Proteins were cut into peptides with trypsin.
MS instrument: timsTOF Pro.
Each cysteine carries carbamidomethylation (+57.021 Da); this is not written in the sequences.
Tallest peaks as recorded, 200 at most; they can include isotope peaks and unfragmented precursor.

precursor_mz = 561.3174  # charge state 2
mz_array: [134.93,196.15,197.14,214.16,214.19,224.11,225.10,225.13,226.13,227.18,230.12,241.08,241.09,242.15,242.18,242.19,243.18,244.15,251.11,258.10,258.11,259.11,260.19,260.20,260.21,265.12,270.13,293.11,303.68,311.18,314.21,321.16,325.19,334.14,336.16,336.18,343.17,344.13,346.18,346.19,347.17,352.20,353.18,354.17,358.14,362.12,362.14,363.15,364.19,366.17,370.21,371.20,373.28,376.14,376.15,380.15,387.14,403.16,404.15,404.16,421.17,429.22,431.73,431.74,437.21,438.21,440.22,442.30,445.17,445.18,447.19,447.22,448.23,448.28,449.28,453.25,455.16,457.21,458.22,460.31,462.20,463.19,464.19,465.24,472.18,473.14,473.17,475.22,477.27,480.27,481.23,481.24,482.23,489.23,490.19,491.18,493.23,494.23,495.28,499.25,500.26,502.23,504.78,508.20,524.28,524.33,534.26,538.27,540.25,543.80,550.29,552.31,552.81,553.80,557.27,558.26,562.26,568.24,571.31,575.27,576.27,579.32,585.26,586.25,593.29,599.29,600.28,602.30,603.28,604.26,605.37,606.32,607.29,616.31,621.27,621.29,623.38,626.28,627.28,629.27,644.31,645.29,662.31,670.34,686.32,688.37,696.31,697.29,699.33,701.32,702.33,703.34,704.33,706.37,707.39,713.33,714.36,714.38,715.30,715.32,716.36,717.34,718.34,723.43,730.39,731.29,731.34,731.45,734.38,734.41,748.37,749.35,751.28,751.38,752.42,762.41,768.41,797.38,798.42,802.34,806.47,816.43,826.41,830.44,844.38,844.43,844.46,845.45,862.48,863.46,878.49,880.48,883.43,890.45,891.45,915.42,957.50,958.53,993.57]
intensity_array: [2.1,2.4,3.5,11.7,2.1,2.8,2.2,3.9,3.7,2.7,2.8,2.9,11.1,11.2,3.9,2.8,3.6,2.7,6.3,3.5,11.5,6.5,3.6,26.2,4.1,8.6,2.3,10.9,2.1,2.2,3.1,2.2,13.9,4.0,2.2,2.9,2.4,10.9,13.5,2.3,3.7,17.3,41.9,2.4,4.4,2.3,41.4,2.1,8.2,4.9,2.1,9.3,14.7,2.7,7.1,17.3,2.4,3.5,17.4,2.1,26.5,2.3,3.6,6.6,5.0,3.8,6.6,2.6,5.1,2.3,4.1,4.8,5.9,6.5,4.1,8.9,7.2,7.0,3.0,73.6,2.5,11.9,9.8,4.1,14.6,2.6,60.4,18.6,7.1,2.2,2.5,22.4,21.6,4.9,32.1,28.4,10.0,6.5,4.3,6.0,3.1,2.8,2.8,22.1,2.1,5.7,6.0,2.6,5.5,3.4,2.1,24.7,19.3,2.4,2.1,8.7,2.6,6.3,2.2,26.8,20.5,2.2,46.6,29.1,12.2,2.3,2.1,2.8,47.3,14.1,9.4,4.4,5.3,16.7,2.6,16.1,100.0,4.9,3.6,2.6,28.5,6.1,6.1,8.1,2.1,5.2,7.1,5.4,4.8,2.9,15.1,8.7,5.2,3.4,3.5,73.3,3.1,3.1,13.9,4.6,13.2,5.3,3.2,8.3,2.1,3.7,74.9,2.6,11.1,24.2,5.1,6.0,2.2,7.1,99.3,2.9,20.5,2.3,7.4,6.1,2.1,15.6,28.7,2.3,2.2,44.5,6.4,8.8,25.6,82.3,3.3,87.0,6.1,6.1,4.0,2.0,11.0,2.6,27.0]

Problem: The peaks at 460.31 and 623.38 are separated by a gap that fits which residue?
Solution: They sit 163.07 apart, and that matches tyrosine (Y) (residue mass 163.06).

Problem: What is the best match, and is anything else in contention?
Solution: QLQEYSIIK (99%)

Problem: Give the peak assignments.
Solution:
a2 214.16
b2 242.15
y2-H2O 242.19
internal-YS 251.11
y2 260.20
internal-EY 293.11
y5-NH3²⁺ 303.68
internal-YSI-H2O 346.18
b3-H2O 352.20
b3-NH3 353.18
internal-EYS-H2O 362.14
internal-YSI 364.19
b3 370.21
internal-LQE 371.20
y3 373.28
internal-EYS 380.15
internal-QEY-H2O 403.16
internal-QEY 421.17
y7-H2O²⁺ 431.74
y4-H2O 442.30
y4 460.31
internal-YSII 477.27
b4-H2O 481.24
b4-NH3 482.23
internal-EYSI 493.23
internal-EYSI 13C 494.23
b4 499.25
b4 13C 500.26
internal-QEYS 508.20
internal-LQEY 534.26
prec-H2O²⁺ 552.31
prec-H2O²⁺ 13C 552.81
y5-H2O 605.37
y5 623.38
b5-H2O 644.31
b5-NH3 645.29
b5 662.31
b6-H2O 731.34
y6-H2O 734.41
b6 749.35
y6 752.42
b7-H2O 844.43
y7-H2O 862.48
y7-NH3 863.46
y7 880.48
b8-H2O 957.50
y8 993.57

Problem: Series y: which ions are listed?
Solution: y2, y3, y4, y5, y6, y7 and y8.

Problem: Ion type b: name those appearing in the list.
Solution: b2, b3, b4, b5 and b6.